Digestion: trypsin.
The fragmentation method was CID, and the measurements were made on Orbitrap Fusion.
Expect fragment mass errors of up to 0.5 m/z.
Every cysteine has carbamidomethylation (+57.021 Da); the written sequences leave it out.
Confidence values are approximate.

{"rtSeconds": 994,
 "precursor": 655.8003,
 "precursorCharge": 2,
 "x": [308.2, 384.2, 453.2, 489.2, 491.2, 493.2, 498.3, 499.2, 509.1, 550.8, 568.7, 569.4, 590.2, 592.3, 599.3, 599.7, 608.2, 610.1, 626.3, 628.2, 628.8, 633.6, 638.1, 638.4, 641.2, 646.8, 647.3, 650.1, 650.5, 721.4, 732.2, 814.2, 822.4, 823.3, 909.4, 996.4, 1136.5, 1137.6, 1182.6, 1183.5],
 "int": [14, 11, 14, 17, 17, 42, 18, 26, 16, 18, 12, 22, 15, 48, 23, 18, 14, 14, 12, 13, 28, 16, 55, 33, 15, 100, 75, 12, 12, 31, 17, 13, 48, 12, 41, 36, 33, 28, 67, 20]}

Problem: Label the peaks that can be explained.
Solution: [(384.2, "b4-H2O"), (489.2, "b5"), (499.2, "y10++"), (590.2, "b6"), (646.8, "parent-H2O++"), (721.4, "y7"), (732.2, "b8"), (822.4, "y8"), (823.3, "y8 isotope"), (909.4, "y9"), (996.4, "y10"), (1136.5, "b12"), (1137.6, "b12 isotope"), (1182.6, "y12"), (1183.5, "y12 isotope")]

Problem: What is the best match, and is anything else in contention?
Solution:
1. KGESSTAASMADR - almost certain, 99%

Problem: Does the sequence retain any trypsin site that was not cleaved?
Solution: 1, on the C-terminal side of K1.

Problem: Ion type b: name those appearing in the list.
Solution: b5, b6, b8 and b12.

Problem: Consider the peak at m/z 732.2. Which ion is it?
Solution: m/z 732.2 is identified as b8, representing the first 8 residues (KGESSTAA), charge 1+.